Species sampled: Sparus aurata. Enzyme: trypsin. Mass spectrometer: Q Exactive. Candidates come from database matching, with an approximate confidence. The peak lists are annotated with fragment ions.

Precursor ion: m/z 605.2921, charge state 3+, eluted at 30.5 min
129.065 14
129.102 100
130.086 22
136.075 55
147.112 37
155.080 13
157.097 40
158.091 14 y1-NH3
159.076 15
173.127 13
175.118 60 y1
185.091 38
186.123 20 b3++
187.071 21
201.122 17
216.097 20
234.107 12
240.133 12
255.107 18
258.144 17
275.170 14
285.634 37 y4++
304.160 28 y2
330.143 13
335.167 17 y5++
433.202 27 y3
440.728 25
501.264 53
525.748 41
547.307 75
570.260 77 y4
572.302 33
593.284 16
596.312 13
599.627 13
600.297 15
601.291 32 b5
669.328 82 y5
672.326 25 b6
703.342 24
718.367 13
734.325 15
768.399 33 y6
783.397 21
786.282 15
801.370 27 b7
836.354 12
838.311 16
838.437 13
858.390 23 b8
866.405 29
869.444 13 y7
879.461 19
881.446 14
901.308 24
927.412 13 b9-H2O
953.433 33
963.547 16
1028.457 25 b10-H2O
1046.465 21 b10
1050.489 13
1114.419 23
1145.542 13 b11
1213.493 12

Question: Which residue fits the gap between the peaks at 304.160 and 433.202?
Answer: That is a gap of 129.042, so it matches glutamate (E) (residue mass 129.043).

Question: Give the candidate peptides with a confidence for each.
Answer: {"TRLDDAEGSTVVHEER": 0.99}

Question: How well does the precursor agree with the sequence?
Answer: Using the theoretical m/z of 605.2940, one obtains an error of -3.2 ppm.

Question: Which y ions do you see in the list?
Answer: y1, y2, y3, y4, y5, y6 and y7.